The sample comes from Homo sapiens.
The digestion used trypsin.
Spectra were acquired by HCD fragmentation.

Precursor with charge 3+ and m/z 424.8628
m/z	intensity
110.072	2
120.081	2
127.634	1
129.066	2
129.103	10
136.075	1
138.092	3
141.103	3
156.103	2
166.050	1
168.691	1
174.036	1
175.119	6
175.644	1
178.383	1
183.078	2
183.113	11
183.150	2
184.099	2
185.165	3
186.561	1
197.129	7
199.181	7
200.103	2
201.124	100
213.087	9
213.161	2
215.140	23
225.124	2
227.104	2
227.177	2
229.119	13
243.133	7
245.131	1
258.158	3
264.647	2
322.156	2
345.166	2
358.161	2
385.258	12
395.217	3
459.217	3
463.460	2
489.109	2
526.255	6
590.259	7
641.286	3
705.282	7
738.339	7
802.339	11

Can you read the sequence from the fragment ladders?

Charge 3+ and m/z 424.8628 put the neutral mass of the precursor at 1271.567 Da.

Stepping through the y ions from the C-terminus, beginning from water plus a proton (19.018):
y1 175.119: +156.101 = R
y2 322.156: +147.037 = M(+15.99)
y3 459.217: +137.061 = H
y4 590.259: +131.042 = M
y5 705.282: +115.023 = D
y6 802.339: +97.057 = P
Delta mass, final y ion to intact peptide (MH+): 470.23 = residues left unassigned

b ladder from the N-terminus, baseline proton = 1.007:
b2 229.119: +228.112 = a gap, perhaps D + L/I, or E + V, or M + P
b3 358.161: +129.042 = E

Across the two ladders, b 358.161 to the complement of y 802.339: 113.08 = L/I

These singly charged ions give only part of the sequence: <gap 228.112>ELPDMHM(ox)R. Any L could be I.

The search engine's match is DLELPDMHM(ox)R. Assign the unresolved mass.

DL weighs 228.111, for the gap of 228.112.
Its calculated mass is 1271.564 Da, and the precursor gives 1271.567.

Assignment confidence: 0.99
Marked peaks: 201.124 -> a(2), 215.140 -> int. LE-CO, 229.119 -> b(2), 802.339 -> y(6), 213.087 -> int. PD, 590.259 -> y(4), 243.133 -> int. LE, 705.282 -> y(5), 738.339 -> y(6)-CH4SO, 175.119 -> y(1), 526.255 -> y(4)-CH4SO, 258.158 -> y(2)-CH4SO, 395.217 -> y(3)-CH4SO, 641.286 -> y(5)-CH4SO, 459.217 -> y(3), 225.124 -> int. LE-H2O, 358.161 -> b(3), 322.156 -> y(2), 110.072 -> immonium H